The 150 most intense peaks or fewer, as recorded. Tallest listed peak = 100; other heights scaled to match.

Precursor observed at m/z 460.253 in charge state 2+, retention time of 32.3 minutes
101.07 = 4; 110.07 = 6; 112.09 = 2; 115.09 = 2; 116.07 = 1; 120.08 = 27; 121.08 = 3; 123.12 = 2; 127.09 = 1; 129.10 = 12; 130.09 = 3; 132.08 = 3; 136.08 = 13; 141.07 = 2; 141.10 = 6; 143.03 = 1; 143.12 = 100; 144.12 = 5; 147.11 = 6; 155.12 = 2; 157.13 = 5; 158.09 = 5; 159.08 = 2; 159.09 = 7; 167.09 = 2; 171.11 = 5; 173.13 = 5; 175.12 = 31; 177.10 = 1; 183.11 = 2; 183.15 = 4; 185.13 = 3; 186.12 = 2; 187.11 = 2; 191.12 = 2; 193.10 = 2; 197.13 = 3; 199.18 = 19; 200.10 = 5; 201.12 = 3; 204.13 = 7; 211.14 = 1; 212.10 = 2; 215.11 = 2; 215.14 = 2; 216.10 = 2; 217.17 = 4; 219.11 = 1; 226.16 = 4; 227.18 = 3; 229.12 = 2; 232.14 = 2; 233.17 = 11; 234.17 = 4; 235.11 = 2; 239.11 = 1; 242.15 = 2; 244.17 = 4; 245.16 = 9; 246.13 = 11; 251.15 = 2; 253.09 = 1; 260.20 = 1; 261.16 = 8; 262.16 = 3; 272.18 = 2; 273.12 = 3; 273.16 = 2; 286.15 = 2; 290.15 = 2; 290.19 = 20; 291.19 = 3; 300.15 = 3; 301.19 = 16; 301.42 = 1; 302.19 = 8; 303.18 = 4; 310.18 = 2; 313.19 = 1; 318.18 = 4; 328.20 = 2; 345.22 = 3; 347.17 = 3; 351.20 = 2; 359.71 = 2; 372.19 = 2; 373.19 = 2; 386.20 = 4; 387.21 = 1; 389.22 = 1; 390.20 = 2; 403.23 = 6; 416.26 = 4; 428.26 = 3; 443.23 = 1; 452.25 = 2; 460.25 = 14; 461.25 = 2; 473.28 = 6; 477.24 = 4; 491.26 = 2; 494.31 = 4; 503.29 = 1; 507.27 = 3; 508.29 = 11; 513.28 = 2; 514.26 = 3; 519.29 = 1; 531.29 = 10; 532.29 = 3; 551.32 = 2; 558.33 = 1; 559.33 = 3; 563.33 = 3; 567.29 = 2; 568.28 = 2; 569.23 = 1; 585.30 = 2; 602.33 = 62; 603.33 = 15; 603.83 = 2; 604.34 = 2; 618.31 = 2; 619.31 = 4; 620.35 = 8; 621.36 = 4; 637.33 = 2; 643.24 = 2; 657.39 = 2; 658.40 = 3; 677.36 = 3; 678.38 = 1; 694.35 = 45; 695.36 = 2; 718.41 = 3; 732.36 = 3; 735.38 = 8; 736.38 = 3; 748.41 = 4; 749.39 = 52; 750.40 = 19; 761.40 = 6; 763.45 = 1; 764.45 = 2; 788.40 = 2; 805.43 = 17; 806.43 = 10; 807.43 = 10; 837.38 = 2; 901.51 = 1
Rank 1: (+57.02)-IFAQLDR 0.90
Chemical formula: C41H66N12O12; Calculated mass: 918.4923 Da; Matched intensity: 47%; Protein match: Crystallin lambda 1 (CRYL1, F7B232); Protein positions: 89-95
Matched peaks:
Imm-Q	101.07
Imm-R-NH3	112.09
Imm-F	120.08
Imm-F isotope	121.08
a1	143.12
a1 isotope	144.12
y1-NH3	158.09
b1	171.11
y1	175.12
int(FA-CO)	191.12
int(AQ)	200.10
int(LD-CO)	201.12
int(FA)	219.11
int(LD)	229.12
int(QL)	242.15
y2-NH3	273.12
y2	290.15
a2	290.19
a2 isotope	291.19
int(AQL)	313.19
b2	318.18
int(FAQ)	347.17
y3-NH3	386.20
y3-NH3 isotope	387.21
b3	389.22
y3	403.23
y4-H2O	513.28
y4-NH3	514.26
y4	531.29
y4 isotope	532.29
y5-NH3	585.30
y5	602.33
y5 isotope	603.33
y5 2nd isotope	604.34
y6-NH3	732.36
y6	749.39
y6 isotope	750.40

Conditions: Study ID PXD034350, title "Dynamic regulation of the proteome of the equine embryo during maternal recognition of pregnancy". The sample was prepared from Equus caballus. The study examines how the proteome and transcriptome of the equine embryo change during maternal recognition of pregnancy. Embryos were collected by uterine flushing from mares on days 10 to 13 after ovulation, and proteins were compared mainly between small (≤5 mm) and large (≥7 mm) embryos. Embryo samples concentrated on 10K Amicon filters, short SDS-PAGE, in-gel reduction, alkylation, LysC and trypsin digestion; nano-LC on a 50 cm C18 EasySpray column coupled to a Q Exactive HF-X, data-dependent acquisition, MaxQuant analysis. Sample details: material: embryo (conceptus). Digestion enzyme: trypsin. Ions fragmented via HCD.